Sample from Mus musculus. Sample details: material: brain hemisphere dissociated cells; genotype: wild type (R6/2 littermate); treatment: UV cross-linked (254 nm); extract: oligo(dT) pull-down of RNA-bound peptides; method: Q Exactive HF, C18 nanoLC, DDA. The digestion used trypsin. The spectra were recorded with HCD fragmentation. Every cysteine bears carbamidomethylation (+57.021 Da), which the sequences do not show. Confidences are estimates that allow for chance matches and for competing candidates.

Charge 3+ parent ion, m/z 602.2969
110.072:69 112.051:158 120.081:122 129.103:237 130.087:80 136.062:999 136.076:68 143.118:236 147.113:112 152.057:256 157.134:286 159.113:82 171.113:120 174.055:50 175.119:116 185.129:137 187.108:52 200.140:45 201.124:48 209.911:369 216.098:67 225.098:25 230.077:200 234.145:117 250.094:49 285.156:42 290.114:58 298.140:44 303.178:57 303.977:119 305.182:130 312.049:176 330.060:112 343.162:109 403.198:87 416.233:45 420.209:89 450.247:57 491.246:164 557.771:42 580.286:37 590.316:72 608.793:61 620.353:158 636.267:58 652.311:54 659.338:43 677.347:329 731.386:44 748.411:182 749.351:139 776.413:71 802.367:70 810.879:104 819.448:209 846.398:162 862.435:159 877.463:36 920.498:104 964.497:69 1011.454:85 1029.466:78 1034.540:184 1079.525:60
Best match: LAW[+31.9898]VSHDSTVSVADASK 90%
Mods: dioxidation on W3; Molecular formula: C77H121N21O29; Calculated monoisotopic mass: 1803.8639 Da; Precursor mass error: +2.7 ppm; Matched intensity: 35%; Species: Mus musculus; Order not fixed by the main ion series: none
Labelled peaks: 147.113 (y1), 234.145 (y2), 305.182 (y3), 420.209 (y4), 491.246 (y5), 590.316 (y6), 677.347 (y7), 776.413 (y8), 877.463 (y9), 964.497 (y10), 1079.525 (y11), 608.793 (y12++), 652.311 (y13++), 810.879 (y15++), 846.398 (y16++), 185.129 (b2), 403.198 (b3), 1029.466 (b9), 129.103 (y1-H2O), 130.087 (y1-NH3), 659.338 (y7-H2O), 802.367 (y15-NH3++), 1011.454 (b9-H2O), 157.134 (a2), 110.072 (imm. H)